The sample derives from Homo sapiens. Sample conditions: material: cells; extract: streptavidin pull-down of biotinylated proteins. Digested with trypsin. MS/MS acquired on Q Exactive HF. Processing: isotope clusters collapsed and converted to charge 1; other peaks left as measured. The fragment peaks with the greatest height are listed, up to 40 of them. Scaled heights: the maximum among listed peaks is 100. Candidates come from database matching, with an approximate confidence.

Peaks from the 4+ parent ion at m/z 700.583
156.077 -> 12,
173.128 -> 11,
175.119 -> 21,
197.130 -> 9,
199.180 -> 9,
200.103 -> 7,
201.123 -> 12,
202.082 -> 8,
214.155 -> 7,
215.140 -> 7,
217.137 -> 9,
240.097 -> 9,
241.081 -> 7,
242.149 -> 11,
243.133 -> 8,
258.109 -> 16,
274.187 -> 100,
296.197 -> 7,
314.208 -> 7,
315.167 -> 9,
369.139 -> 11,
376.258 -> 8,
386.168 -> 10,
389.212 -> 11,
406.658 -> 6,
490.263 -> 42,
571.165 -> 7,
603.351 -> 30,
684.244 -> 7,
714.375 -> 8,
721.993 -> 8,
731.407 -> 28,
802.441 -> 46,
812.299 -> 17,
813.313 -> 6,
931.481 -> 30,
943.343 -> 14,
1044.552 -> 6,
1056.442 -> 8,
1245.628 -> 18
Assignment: YC[+119.0041]GQLQMIQEQISNLEAQITDVR, low, 40%
Annotation:
175.12  y_1 +R
274.19  y_2 +V
389.21  y_3 +D
490.26  y_4 +T
603.35  y_5 +I
731.41  y_6 +Q
802.44  y_7 +A
931.48  y_8 +E
1044.55  y_9 +L
1245.63  y_11 +SN
571.17  b_4
684.24  b_5 +L
812.30  b_6 +Q
943.34  b_7 +M
1056.44  b_8 +I
714.38  y_6-NH3
173.13  int. IS-CO
197.13  int. IT-H2O
200.10  int. AQ
201.12  int. IS
202.08  int. SN
214.16  int. QL-CO
215.14  int. IT
240.10  int. QE-H2O
242.15  int. QL
243.13  int. LE
258.11  int. QE
315.17  int. ISN
386.17  int. QEQ